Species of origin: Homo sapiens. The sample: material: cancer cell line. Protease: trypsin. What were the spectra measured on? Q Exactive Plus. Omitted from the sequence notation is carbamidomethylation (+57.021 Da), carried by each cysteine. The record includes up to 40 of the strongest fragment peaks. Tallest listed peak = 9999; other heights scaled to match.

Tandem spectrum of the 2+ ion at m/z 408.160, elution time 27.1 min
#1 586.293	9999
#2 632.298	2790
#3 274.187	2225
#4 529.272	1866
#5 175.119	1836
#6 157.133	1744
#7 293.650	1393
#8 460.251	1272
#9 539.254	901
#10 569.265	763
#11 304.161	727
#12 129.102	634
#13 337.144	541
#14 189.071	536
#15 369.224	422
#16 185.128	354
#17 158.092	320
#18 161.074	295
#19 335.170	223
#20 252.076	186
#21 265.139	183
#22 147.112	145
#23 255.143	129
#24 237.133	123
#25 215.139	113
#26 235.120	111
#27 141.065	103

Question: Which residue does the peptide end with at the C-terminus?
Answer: R, that is, arginine.

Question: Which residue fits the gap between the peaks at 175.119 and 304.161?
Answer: gap=129.042; residue=glutamate (E); residue mass=129.043

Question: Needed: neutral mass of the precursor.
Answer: In daltons, 814.305, from (m/z − 1.00728) × 2.

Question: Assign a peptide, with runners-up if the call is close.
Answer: MGS[Phospho]GVER (0.99)

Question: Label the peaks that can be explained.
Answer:
158.092  y1-NH3
161.074  a2
175.119  y1
189.071  b2
265.139  y5-H3PO4^2
293.650  y6-H3PO4^2
304.161  y2
460.251  y4
529.272  y5-H3PO4
586.293  y6-H3PO4

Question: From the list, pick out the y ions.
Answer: y1, y2 and y4.